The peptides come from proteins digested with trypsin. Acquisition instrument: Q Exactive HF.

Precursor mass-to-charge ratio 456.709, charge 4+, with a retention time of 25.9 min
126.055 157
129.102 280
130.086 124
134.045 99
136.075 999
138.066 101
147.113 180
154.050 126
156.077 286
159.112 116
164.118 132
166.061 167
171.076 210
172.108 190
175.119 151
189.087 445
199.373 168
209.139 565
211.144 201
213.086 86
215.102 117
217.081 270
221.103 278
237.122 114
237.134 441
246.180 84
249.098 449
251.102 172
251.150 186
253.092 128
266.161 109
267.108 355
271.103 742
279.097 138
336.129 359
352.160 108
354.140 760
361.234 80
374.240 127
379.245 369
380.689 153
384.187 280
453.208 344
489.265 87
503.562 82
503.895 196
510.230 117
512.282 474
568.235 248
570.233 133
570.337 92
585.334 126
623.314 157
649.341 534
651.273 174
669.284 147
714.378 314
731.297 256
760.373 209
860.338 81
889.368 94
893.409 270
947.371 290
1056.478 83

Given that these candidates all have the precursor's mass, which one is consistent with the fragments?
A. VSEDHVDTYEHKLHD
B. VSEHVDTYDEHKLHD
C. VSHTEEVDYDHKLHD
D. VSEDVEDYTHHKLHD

B: VSEHVDTYDEHKLHD. Count the b and y ions that match: 7 for A, 9 for B, 5 for C and 6 for D.

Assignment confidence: firm
Fragment ions: 134.05 -> y1 +D, 271.10 -> y2 +H, 384.19 -> y3 +L, 512.28 -> y4 +K, 649.34 -> y5 +H, 893.41 -> y7 +DE, 1056.48 -> y8 +Y, 503.56 -> y12³⁺, 453.21 -> b4, 253.09 -> y2-H2O, 760.37 -> y6-H2O, 380.69 -> y6-H2O²⁺, 159.11 -> a2, 336.13 -> int(SEH-H2O), 352.16 -> int(HVD), 354.14 -> int(SEH), 379.25 -> int(HKL), 510.23 -> int(DEHK), 136.08 -> imm Y